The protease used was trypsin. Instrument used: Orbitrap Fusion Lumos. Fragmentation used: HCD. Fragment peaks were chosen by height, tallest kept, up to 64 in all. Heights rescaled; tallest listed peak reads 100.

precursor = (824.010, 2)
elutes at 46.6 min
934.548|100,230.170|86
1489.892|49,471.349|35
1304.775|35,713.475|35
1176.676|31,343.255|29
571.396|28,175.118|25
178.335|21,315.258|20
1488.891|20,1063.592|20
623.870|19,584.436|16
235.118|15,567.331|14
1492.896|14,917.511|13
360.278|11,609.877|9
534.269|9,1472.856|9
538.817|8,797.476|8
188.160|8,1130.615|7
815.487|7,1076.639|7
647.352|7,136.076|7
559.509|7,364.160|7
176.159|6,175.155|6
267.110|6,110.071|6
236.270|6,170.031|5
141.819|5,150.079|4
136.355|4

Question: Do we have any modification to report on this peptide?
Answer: Yes, it is modified: a TMT 6/10/11-plex tag on K2.

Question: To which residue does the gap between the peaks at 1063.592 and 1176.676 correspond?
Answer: Delta = 113.084; match: leucine or isoleucine (L/I) (residue mass 113.084).

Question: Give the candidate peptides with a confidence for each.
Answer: LK[+229.1629]LEPHEGLLLR
How sure: 0.99

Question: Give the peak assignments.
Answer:
m/z 175.12: y1+ +R
m/z 571.40: y5+
m/z 934.55: y8+ +PHE
m/z 1063.59: y9+ +E
m/z 1176.68: y10+ +L
m/z 471.35: b2+ +LK[+229.1629]
m/z 584.44: b3+ +L
m/z 713.48: b4+ +E
m/z 1076.64: b7+ +PHE
m/z 538.82: b7++
m/z 567.33: b8++ +G
m/z 623.87: b9++ +L
m/z 917.51: y8-NH3+
m/z 815.49: parent-NH3++
m/z 235.12: int PH
m/z 267.11: int HE
m/z 364.16: int EPH
m/z 534.27: int PHEGL
m/z 647.35: int PHEGLL
m/z 110.07: immonium H
m/z 230.17: tag ion

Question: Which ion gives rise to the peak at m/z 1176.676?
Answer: Ion: y10+. m/z: 1176.676. Corresponds to the last 10 residues (LEPHEGLLLR), charge 1+.

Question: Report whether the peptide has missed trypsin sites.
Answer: 1 left uncut: after K2.

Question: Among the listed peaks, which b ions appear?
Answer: b2, b3, b4, b7, b8 and b9.